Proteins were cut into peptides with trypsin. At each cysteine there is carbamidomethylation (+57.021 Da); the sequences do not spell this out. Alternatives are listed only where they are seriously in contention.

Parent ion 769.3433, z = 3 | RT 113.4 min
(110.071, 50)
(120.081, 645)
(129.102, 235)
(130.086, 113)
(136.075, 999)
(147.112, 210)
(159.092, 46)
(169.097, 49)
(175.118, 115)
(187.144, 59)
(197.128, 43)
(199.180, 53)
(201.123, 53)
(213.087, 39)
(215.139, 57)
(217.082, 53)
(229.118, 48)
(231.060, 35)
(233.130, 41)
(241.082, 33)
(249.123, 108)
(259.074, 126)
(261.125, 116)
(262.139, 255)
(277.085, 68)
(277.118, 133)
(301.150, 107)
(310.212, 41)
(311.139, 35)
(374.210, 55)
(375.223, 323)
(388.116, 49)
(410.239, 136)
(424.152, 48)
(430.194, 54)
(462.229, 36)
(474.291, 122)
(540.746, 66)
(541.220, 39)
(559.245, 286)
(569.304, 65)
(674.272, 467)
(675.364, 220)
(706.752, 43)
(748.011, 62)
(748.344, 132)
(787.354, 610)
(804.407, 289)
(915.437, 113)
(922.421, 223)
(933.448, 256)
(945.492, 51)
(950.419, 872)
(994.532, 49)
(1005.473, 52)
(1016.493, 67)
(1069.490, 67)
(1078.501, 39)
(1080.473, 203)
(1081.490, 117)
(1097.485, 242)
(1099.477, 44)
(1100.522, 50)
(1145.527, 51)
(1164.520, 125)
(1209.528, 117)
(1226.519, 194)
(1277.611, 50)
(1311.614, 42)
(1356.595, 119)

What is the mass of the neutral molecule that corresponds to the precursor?
That works out to 2305.008 Da: (m/z − 1.00728) × 3.

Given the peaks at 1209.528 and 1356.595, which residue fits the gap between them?
The observed gap, 147.067, agrees with the residue mass of phenylalanine (F), 147.068.

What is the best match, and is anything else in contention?
TREGN(+0.98)DLYFEM(+15.99)EESNVLDK - fairly confident, 95%

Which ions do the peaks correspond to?
imm F: 120.081
y1-H2O: 129.102
y1-NH3: 130.086
imm Y: 136.075
y1: 147.112
int DL-CO: 201.123
int ES: 217.082
int DL: 229.118
int N(+0.98)D: 231.060
int FE-CO: 249.123
int EM(+15.99)-H2O: 259.074
y2: 262.139
int EM(+15.99): 277.085
int FE: 277.118
int SNV: 301.150
int YF: 311.139
y3: 375.223
int FEM(+15.99): 424.152
int ESNV: 430.194
y4: 474.291
y9++: 540.746
b5: 559.245
b6: 674.272
y6: 675.364
precursor-CH4SO+++: 748.011
precursor-CH4SO+++ iso1: 748.344
b7: 787.354
y7: 804.407
y8-H2O: 915.437
a8: 922.421
y8: 933.448
b8: 950.419
y9-CH4SO: 1016.493
a9: 1069.490
b9: 1097.485
y10-CH4SO: 1145.527
y10: 1209.528
b10: 1226.519
y11: 1356.595

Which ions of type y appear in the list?
y1, y2, y3, y4, y6, y7, y8, y9, y10 and y11.

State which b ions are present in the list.
b5, b6, b7, b8, b9 and b10.